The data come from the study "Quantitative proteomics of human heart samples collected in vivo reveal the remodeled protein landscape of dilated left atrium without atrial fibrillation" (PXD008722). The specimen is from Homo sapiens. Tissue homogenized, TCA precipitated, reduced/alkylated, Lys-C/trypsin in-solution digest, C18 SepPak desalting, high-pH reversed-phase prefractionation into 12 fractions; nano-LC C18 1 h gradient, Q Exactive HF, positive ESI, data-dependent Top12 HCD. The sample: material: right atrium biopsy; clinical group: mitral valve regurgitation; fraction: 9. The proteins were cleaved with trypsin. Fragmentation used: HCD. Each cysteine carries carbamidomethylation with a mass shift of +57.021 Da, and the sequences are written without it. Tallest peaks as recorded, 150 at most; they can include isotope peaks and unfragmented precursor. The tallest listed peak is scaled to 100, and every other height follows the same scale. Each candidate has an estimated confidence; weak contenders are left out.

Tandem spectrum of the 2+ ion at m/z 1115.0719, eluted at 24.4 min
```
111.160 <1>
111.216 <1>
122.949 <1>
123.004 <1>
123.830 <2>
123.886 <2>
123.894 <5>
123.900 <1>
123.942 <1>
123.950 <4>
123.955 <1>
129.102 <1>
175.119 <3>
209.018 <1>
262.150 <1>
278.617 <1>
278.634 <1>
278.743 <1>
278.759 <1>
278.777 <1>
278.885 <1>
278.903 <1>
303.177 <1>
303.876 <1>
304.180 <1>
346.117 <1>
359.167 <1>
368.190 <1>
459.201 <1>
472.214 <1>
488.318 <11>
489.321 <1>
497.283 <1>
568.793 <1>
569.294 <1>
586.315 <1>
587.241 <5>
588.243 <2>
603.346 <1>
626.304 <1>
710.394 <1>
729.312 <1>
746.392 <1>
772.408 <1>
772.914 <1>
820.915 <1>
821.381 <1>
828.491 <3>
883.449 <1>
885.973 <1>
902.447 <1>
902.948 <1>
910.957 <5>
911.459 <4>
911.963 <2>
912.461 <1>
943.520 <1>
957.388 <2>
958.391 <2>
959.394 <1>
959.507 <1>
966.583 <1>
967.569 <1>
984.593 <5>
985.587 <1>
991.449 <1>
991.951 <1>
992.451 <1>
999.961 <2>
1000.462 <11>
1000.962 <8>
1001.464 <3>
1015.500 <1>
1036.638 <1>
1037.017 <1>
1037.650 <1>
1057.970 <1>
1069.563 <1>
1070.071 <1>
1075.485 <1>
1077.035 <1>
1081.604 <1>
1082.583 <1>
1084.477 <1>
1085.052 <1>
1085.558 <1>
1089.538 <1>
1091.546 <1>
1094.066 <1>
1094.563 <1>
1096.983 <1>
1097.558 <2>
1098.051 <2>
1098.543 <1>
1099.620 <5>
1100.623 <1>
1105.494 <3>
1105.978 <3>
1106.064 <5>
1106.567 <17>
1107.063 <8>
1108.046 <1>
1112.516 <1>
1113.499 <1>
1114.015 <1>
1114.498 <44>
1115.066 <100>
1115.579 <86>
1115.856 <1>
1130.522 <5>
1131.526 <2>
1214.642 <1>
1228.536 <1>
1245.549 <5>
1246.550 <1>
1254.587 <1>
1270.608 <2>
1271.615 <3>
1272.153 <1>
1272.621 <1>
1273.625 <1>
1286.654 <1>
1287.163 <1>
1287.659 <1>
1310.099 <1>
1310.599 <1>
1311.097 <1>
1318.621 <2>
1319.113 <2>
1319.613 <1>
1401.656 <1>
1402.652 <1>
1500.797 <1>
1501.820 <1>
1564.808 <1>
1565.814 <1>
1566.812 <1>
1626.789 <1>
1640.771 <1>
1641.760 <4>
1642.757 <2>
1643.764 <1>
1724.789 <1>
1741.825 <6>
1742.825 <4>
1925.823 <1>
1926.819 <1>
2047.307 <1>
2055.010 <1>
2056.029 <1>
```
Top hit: GQCIINSNKDDRPKDLSLR
Match confidence: 0.99
PTMs: only the fixed ones
Elemental formula: C91H157N31O32S
Calculated monoisotopic mass: 2228.1332 Da
Error: -1.8 ppm
Explained intensity: 43%
Bonds covered: 10 of 18
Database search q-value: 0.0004
Protein's organism: Homo sapiens
Neutral mass: 2228.129 Da
Residues the ladder does not order: G1-C3, I5-N6, S7-K9, P13-K14, L16-L18
What each peak is: 175.12 y1; 488.32 y4; 603.35 y5; 828.49 y7; 984.59 y8; 1099.62 y9; 1214.64 y10; 772.41 y13++; 885.97 y15++; 346.12 b3; 459.20 b4; 1015.50 b9; 1130.52 b10; 1245.55 b11; 1401.66 b12; 1626.79 b14; 1741.83 b15; 2055.01 b18; 586.32 y5-NH3; 966.58 y8-H2O; 967.57 y8-NH3; 1081.60 y9-H2O; 1082.58 y9-NH3; 820.92 y14-NH3++; 1112.52 b10-H2O; 1724.79 b15-NH3; 1106.06 p-H2O++; 1106.57 p-NH3++; 1115.07 p++; 497.28 internal DRPK; 489.32 y4 isotope; 772.91 y13++ isotope; 1100.62 y9 isotope; 1107.06 p-NH3++ isotope; 1131.53 b10 isotope; 1246.55 b11 isotope; 1402.65 b12 isotope; 1742.83 b15 isotope; 2056.03 b18 isotope